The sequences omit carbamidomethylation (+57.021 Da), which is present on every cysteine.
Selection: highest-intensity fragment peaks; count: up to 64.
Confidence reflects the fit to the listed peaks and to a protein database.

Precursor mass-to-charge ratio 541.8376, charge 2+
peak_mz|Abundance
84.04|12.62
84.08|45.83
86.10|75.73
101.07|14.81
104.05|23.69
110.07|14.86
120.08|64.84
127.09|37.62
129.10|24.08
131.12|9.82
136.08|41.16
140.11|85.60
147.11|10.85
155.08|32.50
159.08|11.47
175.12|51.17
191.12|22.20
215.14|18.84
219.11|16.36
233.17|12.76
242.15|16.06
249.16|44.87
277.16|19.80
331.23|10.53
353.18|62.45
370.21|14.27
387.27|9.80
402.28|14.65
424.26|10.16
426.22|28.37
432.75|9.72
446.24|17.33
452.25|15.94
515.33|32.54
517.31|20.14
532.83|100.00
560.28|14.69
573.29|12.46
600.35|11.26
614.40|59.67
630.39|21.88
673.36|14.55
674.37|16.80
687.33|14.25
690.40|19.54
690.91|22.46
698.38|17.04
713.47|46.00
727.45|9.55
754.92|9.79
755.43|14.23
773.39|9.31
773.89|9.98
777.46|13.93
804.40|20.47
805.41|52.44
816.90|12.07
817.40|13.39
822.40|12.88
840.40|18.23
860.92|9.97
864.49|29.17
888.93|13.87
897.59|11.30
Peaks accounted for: [(532.83, "precursor-H2O(2+)"), (86.10, "Imm-L/I"), (353.18, "b3-NH3"), (614.40, "y5"), (175.12, "y1"), (713.47, "y6"), (515.33, "y4"), (452.25, "b4-NH3"), (101.07, "a1"), (370.21, "b3"), (777.46, "b7-H2O"), (84.04, "Imm-Q-NH3"), (897.59, "y7"), (387.27, "y3")]
Putative IDs:
  QGK[+56.0262]VVQVIR: 0.90
Chemical formula: C48H87N15O13; Error: -0.1 ppm; Bonds covered: 6 of 8; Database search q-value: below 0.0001; Protein match: Large ribosomal subunit protein uL24m (MRPL24, Q96A35); Organism: Homo sapiens; Measured neutral mass: 1081.661 Da; Order taken from the database: Q1-G2, V7-I8

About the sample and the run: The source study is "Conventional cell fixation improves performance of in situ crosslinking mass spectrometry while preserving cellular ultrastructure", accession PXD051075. Species in the dataset: Escherichia coli and Homo sapiens. Peptides were produced with trypsin as the protease. Fragment spectra were generated by HCD and measured on Orbitrap Eclipse.